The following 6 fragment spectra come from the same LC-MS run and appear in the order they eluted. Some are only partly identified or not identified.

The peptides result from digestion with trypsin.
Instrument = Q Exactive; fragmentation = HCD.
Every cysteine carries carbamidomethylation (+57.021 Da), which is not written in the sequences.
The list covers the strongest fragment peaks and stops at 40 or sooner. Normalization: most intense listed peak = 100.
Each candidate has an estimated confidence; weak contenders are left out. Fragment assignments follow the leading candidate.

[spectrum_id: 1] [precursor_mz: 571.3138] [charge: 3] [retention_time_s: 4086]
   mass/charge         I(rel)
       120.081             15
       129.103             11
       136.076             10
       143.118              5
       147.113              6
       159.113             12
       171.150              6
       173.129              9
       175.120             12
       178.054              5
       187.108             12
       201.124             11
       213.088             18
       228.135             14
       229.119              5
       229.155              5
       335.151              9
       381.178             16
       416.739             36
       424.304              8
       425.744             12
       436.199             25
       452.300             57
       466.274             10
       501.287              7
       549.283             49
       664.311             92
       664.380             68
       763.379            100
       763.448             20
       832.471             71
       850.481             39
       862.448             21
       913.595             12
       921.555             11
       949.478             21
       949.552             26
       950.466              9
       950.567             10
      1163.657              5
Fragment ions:
159.113	internal VS-CO
175.120	y1
187.108	internal VS
201.124	internal DL-CO
213.088	internal PD
229.119	internal DL
335.151	y2
416.739	b8-H2O^2+
424.304	a4
425.744	b8^2+
436.199	y3
452.300	b4
466.274	b9-H2O^2+
549.283	y4
664.311	y5
664.380	b6
763.379	y6
763.448	b7
832.471	b8-H2O
850.481	b8
862.448	y7
921.555	a9
949.478	y8
949.552	b9
Interpretation: RVPVPDVSVVDLTCR 0.99
Observed mass: 1710.920 Da
Residues the ladder does not order: R1-V4, P5-D6

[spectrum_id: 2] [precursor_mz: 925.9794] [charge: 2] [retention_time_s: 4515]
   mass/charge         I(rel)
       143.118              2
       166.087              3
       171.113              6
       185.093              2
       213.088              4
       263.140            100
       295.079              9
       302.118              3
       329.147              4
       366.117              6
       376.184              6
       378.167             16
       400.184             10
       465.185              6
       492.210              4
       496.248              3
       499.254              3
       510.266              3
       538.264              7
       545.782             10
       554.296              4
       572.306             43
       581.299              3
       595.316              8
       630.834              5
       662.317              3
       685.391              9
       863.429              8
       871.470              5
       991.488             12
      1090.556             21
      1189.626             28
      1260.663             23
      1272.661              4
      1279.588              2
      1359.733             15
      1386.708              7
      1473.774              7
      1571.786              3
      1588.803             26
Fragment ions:
143.118	internal VA-CO
166.087	y1
171.113	internal VA
185.093	internal DP-CO
213.088	internal DP
263.140	y2
329.147	internal VND
378.167	y3
400.184	internal AVND
492.210	y4
496.248	b9^2+
510.266	a5
538.264	b5
545.782	b10^2+
595.316	b11^2+
630.834	b12^2+
662.317	y6
863.429	b8
991.488	b9
1090.556	b10
1189.626	b11
1260.663	b12
1359.733	b13
1473.774	b14
1571.786	b15-NH3
1588.803	b15
Interpretation: ASLEHPEVQVVAVNDPF 0.90
Observed mass: 1849.944 Da
Residues the ladder does not order: A1-H5, P6-V8

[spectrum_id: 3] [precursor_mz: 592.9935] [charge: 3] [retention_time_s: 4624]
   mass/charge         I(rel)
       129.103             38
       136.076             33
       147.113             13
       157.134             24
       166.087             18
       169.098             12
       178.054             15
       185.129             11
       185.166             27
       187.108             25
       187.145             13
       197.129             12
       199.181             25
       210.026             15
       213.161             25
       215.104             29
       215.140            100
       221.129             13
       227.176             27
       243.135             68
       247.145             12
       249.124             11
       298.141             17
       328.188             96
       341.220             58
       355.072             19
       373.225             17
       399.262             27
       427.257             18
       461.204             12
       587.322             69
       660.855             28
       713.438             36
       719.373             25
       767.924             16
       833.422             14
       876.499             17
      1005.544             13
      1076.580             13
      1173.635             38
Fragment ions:
129.103	y1-H2O
136.076	immonium Y
147.113	y1
298.141	internal PAE
341.220	y3
373.225	internal PFK
461.204	internal PAEY
587.322	y10^2+
660.855	y11^2+
713.438	y6
876.499	y7
1005.544	y8
1076.580	y9
1173.635	y10
Interpretation: IDINFPAEYPFKPPK isolated at M+1 0.85; or something else 0.15
Observed mass: 1775.959 Da (M+1 peak)
Residues the ladder does not order: I1-N4, P10-K12

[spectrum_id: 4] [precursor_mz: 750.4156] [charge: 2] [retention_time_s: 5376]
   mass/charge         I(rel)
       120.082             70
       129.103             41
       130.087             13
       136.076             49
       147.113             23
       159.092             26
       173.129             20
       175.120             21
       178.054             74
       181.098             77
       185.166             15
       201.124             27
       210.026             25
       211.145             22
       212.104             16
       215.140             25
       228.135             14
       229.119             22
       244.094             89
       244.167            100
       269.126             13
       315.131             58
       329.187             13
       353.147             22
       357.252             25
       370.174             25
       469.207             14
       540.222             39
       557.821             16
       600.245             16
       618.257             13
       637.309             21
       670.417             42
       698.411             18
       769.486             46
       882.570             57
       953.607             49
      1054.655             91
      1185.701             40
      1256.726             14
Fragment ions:
129.103	y1-H2O
130.087	y1-NH3
147.113	y1
211.145	internal LP
244.094	b3
244.167	y2
315.131	b4
357.252	y3
600.245	b7-H2O
618.257	b7
670.417	y6
769.486	y7
882.570	y8
953.607	y9
1054.655	y10
1185.701	y11
1256.726	y12
Interpretation: GDAAMTALVLEALPK 0.99
Observed mass: 1498.817 Da
Residues the ladder does not order: G1-A3, L10-A12

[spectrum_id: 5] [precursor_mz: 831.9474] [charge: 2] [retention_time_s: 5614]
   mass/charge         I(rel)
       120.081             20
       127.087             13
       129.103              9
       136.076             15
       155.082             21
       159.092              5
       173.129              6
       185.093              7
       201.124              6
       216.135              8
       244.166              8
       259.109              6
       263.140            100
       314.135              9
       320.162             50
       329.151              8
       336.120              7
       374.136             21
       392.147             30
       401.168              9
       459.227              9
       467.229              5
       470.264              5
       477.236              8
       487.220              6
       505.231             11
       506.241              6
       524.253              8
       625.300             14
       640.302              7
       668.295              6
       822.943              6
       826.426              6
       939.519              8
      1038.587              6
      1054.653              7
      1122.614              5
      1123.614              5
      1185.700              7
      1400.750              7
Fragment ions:
129.103	y1-H2O
136.076	immonium Y
244.166	y2
336.120	b3
822.943	p-H2O^2+
1054.653	y10
1185.700	y11
Interpretation: YGDAAMTALVLEALPK 0.70; or something else 0.30
Observed mass: 1661.880 Da

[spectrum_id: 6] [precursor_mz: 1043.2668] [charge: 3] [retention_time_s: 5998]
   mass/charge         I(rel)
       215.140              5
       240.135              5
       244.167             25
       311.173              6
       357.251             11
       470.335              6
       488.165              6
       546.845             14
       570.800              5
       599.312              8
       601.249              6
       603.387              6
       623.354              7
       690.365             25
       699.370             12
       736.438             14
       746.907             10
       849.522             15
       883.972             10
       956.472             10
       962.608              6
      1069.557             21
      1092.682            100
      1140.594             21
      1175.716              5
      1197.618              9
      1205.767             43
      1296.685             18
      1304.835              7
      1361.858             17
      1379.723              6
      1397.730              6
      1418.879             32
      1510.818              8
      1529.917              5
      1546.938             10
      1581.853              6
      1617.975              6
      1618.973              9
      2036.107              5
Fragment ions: nothing assigned
Interpretation: none found
Observed mass: 3126.779 Da